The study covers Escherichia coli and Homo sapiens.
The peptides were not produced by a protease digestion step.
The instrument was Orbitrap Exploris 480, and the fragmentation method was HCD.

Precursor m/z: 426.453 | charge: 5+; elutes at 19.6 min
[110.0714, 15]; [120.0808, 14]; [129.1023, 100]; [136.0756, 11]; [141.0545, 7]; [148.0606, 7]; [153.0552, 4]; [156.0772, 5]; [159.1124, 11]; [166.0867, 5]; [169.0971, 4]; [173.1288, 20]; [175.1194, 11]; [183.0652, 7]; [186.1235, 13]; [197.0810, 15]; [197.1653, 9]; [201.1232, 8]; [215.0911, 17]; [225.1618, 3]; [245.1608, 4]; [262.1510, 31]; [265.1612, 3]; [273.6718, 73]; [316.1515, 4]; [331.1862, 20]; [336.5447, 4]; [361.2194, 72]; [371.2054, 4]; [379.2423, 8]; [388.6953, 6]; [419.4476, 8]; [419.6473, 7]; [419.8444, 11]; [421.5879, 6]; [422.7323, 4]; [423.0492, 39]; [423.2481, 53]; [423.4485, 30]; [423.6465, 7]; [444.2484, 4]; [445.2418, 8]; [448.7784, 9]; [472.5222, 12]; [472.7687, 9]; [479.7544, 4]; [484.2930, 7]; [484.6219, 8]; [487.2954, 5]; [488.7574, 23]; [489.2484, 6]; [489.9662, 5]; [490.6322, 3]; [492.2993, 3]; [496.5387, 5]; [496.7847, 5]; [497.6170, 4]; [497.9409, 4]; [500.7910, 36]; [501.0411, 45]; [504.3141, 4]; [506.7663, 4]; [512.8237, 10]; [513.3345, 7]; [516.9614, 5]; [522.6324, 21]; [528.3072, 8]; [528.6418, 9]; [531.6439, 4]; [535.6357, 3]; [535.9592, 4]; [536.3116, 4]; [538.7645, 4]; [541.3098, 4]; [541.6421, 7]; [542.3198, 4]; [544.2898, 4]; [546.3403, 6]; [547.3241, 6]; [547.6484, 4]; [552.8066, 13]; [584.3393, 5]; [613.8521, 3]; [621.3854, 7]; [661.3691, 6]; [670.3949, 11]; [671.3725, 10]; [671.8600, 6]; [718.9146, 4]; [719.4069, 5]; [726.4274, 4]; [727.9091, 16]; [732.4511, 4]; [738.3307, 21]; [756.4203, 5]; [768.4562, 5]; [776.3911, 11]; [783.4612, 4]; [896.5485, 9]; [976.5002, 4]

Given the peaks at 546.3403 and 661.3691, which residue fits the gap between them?
It works out to 115.0288, which fits aspartate (D) (residue mass 115.0269).

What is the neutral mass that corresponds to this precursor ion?
2127.229 Da, where the mass equals 5 times (m/z − 1.00728).

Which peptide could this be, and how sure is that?
KLLRTHFKKSLDDGKVSR - 0.99

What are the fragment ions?
- immonium H, 110.0714
- immonium F, 120.0808
- y(1), 175.1194
- b(2)-NH3, 225.1618
- y(4)++, 245.1608
- y(2), 262.1510
- y(5)-NH3++, 265.1612
- y(5)++, 273.6718
- internal-SLD, 316.1515
- y(6)++, 331.1862
- y(3), 361.2194
- y(7)++, 388.6953
- prec-NH3^5, 423.0492
- prec-NH3^5 isotope, 423.2481
- prec-NH3^5 2nd isotope, 423.4485
- prec-NH3^5 3rd isotope, 423.6465
- internal-KSLD, 444.2484
- y(8)++, 445.2418
- b(7)++, 448.7784
- y(9)-H2O++, 479.7544
- y(9)++, 488.7574
- b(12)+++, 489.9662
- b(8)-NH3++, 504.3141
- b(8)++, 512.8237
- b(13)+++, 528.3072
- b(13)+++ isotope, 528.6418
- y(10)-NH3++, 544.2898
- y(5), 546.3403
- y(10)++, 552.8066
- y(6), 661.3691
- b(6)-NH3, 732.4511
- y(7), 776.3911
- b(7), 896.5485
- y(9), 976.5002